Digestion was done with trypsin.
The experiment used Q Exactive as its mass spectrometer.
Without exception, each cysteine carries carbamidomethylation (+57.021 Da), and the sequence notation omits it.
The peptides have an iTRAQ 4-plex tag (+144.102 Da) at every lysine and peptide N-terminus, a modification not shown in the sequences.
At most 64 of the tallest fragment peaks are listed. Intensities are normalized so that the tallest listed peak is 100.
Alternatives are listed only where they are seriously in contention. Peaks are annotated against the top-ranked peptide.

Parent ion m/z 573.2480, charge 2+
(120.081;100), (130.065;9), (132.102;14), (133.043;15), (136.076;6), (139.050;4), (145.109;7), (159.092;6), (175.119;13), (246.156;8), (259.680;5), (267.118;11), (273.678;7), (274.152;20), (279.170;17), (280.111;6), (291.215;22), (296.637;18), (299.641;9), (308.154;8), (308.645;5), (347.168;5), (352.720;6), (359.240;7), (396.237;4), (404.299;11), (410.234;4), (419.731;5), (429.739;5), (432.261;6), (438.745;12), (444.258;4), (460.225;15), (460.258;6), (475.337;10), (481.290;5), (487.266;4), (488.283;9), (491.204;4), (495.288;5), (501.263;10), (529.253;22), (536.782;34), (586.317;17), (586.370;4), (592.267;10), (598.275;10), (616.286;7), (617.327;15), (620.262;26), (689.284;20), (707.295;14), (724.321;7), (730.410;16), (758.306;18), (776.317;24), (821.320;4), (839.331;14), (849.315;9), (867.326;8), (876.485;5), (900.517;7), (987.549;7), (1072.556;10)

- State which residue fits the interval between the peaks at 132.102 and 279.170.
  The gap is 147.068, which matches phenylalanine (F), residue mass 147.068.

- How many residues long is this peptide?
  7 residues long.

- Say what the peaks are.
  132.102,y1 +L
279.170,y2 +F
274.152,b1 +E
620.262,b3 +WC
707.295,b4 +S
867.326,b5 +C
689.284,b4-H2O
849.315,b5-H2O
246.156,a1
592.267,a3
839.331,a5
120.081,immonium F
133.043,immonium C(cam)
159.092,immonium W
145.109,whole tag

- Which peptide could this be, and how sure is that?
  EWCSCFL (confidence 99%)

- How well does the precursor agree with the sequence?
  Calc. m/z 573.2474, error +1.0 ppm.

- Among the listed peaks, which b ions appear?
  b1, b3, b4 and b5.